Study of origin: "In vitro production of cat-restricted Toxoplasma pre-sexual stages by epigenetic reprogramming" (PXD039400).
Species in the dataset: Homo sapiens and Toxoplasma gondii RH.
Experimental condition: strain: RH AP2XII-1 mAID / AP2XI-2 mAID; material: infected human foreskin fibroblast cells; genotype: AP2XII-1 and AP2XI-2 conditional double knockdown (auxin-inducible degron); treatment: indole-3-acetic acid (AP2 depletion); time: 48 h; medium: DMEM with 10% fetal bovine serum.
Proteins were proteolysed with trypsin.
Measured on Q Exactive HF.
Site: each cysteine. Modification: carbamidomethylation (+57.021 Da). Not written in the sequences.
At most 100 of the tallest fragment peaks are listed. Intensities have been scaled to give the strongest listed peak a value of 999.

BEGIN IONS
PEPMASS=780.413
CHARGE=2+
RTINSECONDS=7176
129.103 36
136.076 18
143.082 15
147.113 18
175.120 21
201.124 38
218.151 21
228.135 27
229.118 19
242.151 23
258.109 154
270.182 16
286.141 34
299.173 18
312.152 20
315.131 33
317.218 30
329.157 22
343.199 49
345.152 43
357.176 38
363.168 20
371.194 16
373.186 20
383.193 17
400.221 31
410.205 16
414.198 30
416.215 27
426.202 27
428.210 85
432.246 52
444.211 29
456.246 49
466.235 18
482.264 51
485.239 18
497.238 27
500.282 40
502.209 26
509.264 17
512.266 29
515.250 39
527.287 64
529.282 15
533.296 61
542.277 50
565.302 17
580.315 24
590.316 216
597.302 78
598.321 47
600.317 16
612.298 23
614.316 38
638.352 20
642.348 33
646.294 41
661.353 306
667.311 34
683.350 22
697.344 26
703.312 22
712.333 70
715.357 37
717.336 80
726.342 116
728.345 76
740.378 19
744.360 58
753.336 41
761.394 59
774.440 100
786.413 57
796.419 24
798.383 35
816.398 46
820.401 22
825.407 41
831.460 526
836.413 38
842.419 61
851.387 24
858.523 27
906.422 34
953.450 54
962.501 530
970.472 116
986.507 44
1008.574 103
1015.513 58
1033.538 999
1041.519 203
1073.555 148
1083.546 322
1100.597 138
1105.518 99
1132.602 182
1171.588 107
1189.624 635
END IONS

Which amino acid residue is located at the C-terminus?
Lysine (K)

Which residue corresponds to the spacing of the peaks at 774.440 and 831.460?
Measured gap 57.020 versus residue mass 57.021: a match to glycine (G).

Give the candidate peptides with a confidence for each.
1) AADIGVAMGIAGTDVAK | 99%

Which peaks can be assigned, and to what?
129.103 [y(1)-H2O] | 143.082 [b(2)] | 147.113 [y(1)] | 201.124 [y(2)-NH3] | 218.151 [y(2)] | 228.135 [internal GVA] | 229.118 [internal DI] | 242.151 [internal GIA] | 258.109 [b(3)] | 270.182 [internal IGV] | 286.141 [internal DIG] | 299.173 [internal GIAG] | 317.218 [y(3)] | 343.199 [a(4)] | 357.176 [internal ADIG] | 371.194 [b(4)] | 410.205 [b(5)-H2O] | 432.246 [y(4)] | 527.287 [b(6)] | 533.296 [y(5)] | 580.315 [b(7)-H2O] | 590.316 [y(6)] | 598.321 [b(7)] | 661.353 [y(7)] | 774.440 [y(8)] | 831.460 [y(9)] | 962.501 [y(10)] | 1033.538 [y(11)] | 1132.602 [y(12)] | 1189.624 [y(13)]

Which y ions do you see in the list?
y1, y2, y3, y4, y5, y6, y7, y8, y9, y10, y11, y12 and y13.

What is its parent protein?
P-type sodium-transporting ATPase4 (ATP4, B9QMJ0, Toxoplasma gondii), residues 937 to 953.

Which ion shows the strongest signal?
The peak at m/z 1033.538 is the ion y(11), which here means the last 11 residues (AMGIAGTDVAK), charge 1+.